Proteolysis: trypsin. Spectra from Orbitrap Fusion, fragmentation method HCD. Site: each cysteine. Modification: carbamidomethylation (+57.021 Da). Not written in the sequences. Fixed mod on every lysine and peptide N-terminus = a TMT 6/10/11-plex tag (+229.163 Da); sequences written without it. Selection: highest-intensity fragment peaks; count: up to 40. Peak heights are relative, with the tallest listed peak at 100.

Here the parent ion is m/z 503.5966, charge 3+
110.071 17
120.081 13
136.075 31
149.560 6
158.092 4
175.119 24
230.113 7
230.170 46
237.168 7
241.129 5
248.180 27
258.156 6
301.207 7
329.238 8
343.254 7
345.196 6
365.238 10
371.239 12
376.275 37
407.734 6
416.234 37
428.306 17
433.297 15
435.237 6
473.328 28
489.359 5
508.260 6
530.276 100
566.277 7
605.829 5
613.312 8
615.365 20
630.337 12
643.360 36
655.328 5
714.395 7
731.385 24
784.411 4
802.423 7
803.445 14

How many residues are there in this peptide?
11 residues.

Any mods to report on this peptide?
Yes, namely oxidation on M10.

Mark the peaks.
y(1): 175.119
y(3): 435.237
y(4): 566.277
b(1): 301.207
b(2): 416.234
b(3): 530.276
b(4): 643.360
b(5): 714.395
y(1)-NH3: 158.092
y(2)-CH4SO: 258.156
y(3)-CH4SO: 371.239
y(5)-CH4SO: 630.337
y(6)-CH4SO: 731.385
y(7)-CH4SO: 802.423
a(4): 615.365
whole tag: 230.170

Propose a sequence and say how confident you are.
{"ADNLATQMLM[Oxidation]R": "85%", "ADNLATQM[Oxidation]LMR": "10%"}